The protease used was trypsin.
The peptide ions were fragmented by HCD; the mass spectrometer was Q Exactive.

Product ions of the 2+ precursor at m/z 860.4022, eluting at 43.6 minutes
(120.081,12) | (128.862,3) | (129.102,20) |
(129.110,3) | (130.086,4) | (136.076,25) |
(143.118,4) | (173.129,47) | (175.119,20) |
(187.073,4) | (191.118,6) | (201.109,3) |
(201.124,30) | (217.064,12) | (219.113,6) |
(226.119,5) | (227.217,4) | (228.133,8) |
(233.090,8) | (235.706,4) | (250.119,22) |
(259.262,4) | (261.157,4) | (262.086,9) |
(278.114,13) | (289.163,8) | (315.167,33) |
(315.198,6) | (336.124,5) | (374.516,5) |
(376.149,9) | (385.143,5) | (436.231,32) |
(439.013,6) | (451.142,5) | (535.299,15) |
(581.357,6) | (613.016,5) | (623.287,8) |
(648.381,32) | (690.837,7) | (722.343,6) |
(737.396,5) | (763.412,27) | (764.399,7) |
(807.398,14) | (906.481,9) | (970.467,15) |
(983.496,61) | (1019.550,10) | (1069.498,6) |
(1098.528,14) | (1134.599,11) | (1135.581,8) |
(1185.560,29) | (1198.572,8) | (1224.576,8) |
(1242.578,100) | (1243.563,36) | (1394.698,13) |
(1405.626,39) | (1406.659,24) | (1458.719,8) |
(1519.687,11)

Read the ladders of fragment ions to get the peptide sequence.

The 2+ precursor at m/z 860.4022 corresponds to a neutral mass of 1718.790 Da.

Reading from the C-terminal end, the y series starts at water plus a proton (19.018):
y1 175.119: +156.101 = R
y2 289.163: +114.044 = N
y3 436.231: +147.068 = F
y4 535.299: +99.068 = V
y5 648.381: +113.082 = L/I
y6 763.412: +115.031 = D
y8 983.496: +220.084 = a gap, perhaps G + Y
y9 1098.528: +115.032 = D
y10 1185.560: +87.032 = S
y11 1242.578: +57.018 = G
y13 1519.687: +277.109 = a gap, perhaps N + Y
Delta (MH+ - last y): 200.11 = a gap, perhaps L/I + S, or T + V

The b series goes from the N-terminus, and its starting value is a proton (1.007):
b2 201.124: +200.117 = a gap, perhaps L/I + S, or T + V
b3 315.167: +114.043 = N

b 315.167 plus y 1242.578 differs from the neutral mass plus two protons by 163.06 = Y

Sequence with mass gaps: <200.117>NYGSD<220.084>DLVFNR. L = Leu or Ile.

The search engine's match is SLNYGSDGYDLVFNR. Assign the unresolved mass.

The gap of 200.117 is SL, calculated 200.116.
The gap of 220.084 is GY, calculated 220.085.
Peptide mass: 1718.790 Da (calculated).

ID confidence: 99%
Peak labels:
immonium F	120.081
immonium Y	136.076
a2	173.129
y1	175.119
b2	201.124
int. LN	228.133
int. NY-CO	250.119
int. NY	278.114
y2	289.163
b3	315.167
y3	436.231
y4	535.299
y5	648.381
y6	763.412
y8	983.496
y9	1098.528
y10	1185.560
y11-H2O	1224.576
y11	1242.578
y13	1519.687